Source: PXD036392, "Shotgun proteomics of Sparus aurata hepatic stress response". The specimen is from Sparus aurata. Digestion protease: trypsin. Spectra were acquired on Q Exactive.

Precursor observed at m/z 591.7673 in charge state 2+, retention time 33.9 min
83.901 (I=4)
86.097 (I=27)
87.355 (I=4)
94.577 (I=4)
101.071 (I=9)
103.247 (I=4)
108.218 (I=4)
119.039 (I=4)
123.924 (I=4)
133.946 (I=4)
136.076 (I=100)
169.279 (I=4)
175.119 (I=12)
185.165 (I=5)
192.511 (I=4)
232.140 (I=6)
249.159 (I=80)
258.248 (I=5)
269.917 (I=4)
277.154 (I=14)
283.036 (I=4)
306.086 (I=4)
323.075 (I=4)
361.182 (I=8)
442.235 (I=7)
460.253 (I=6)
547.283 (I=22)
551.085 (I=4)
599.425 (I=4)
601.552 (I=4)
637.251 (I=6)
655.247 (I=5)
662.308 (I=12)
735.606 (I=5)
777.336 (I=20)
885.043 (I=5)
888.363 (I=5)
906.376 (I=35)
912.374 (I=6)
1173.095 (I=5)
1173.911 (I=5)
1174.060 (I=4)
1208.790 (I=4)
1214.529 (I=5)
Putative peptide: YLEDDSVEGR
Chance of being right: 99%
Modifications: none | Elemental formula: C49H75N13O21 | Calculated monoisotopic mass: 1181.5200 Da | Mass error: +0.0 ppm | Intensity explained: 72% | Residues the ladder does not order: Y1-L2
Fragment annotation:
136.076 → imm. Y
249.159 → a2+
906.376 → y8+
86.097 → imm. L/I
547.283 → y5+
777.336 → y7+
277.154 → b2+
662.308 → y6+
175.119 → y1+
361.182 → y3+
442.235 → y4-H2O+
460.253 → y4+
232.140 → y2+
888.363 → y8-H2O+